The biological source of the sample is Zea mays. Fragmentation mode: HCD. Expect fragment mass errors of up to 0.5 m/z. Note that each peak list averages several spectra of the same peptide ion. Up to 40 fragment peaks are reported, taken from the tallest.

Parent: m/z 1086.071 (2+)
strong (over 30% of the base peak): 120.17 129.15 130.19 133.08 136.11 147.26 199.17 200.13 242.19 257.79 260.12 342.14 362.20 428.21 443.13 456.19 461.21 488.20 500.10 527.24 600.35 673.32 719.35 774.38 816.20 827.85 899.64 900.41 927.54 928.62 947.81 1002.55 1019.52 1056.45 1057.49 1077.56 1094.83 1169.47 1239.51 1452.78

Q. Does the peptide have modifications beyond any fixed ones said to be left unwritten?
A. None.

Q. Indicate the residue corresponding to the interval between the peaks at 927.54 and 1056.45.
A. The gap comes to 128.91. The residue that fits is glutamate (E), residue mass 129.04.

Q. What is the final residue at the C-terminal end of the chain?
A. Lysine, written K.

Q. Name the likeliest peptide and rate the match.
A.
1. LGGSYLQAHELLDTANDLLK [99%]

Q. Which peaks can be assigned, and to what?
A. {"y1-H2O": 129.15, "immonium Y": 136.11, "y1": 147.26, "y2-H2O": 242.19, "y2": 260.12, "y4": 488.20, "y6": 673.32, "b7": 719.35, "y7": 774.38, "b9": 927.54, "b9+i": 928.62, "y9": 1002.55, "b10": 1056.45, "b11": 1169.47, "y13": 1452.78}

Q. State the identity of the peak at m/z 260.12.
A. Assignment for m/z 260.12: y2, i.e. the last 2 residues (LK), charge 1+.